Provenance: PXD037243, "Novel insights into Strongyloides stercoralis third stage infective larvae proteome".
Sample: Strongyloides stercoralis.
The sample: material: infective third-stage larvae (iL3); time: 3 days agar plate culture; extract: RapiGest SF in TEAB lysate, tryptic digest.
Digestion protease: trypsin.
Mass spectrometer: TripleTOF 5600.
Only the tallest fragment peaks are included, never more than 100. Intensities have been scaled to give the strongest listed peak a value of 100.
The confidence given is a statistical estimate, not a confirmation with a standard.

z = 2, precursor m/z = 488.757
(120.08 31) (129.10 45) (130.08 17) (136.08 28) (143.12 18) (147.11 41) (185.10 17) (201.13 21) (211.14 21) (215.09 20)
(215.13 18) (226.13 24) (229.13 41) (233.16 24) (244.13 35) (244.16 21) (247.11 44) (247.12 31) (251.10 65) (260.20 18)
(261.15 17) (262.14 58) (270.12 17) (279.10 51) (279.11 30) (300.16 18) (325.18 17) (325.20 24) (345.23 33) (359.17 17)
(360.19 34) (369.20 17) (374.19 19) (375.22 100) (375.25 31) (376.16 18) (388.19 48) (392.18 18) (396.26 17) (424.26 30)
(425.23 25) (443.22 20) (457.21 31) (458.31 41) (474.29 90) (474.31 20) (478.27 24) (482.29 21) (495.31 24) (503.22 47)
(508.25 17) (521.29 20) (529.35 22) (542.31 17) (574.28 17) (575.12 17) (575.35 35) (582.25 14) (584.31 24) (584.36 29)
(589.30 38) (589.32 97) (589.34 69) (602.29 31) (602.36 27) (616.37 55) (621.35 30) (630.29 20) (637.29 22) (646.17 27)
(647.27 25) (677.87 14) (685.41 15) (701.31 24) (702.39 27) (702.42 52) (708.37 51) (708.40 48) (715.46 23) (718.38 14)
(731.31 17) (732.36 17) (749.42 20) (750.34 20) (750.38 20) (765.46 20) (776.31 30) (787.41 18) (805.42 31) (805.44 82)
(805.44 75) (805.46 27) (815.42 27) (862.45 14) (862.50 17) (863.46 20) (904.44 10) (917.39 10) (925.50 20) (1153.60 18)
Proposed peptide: (-17.03)-QYIDVLDK (almost certain)
Modifications: cyclisation to pyroglutamate on the N-terminus; Calculated mass: 975.4913 Da; Cleavages seen: 6 of 7; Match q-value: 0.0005; Order not shown by the fragments: Q1-Y2
Ions assigned: y1 at 147.11; y2 at 262.14; y3 at 375.22; y4 at 474.29; y5 at 589.32; y6 at 702.39; b3 at 388.19; b4 at 503.22; b5 at 602.29; y1-H2O at 129.10; y2-H2O at 244.13; a2 at 247.11; a3 at 360.19; internal-YID at 392.18; internal-DVLD at 443.22; imm Y at 136.08